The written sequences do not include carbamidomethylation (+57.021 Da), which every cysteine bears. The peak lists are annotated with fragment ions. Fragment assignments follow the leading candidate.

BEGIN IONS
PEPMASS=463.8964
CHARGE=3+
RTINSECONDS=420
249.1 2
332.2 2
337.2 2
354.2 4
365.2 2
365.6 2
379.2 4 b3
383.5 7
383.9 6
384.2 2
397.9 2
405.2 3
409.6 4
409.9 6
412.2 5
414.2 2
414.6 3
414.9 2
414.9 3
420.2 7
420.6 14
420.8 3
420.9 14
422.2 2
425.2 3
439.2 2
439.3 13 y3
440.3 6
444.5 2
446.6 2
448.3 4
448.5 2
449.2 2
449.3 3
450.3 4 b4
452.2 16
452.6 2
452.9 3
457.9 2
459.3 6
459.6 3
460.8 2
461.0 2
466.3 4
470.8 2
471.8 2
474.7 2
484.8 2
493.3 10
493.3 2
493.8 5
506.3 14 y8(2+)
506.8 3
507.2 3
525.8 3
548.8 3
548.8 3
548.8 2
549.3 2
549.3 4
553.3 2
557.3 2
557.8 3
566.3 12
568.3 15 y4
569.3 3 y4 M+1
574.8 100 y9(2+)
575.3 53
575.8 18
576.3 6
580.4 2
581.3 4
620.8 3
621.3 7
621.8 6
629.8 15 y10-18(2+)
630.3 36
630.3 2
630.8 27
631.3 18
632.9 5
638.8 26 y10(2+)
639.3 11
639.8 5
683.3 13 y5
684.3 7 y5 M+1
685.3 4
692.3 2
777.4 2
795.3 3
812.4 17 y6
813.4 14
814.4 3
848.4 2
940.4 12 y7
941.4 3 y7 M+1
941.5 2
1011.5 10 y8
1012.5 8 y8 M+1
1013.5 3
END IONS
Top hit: IQHAKEDETRY - secure, 99%
PTMs: none; Error: -0.8 ppm; Share of listed intensity explained: 36%; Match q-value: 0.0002; Protein match: Transcription factor A, mitochondrial (TFAM, Q00059); Residues whose order the peaks leave open: T9-Y11

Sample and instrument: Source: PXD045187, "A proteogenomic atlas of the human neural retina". The sample is from Homo sapiens. Recorded for this sample: material: neural retina; clinical group: healthy (no visual impairment). The sample was digested using chymotrypsin. Acquisition was done on timsTOF Pro 2. MS2 resolution: low (0.5 m/z tolerance).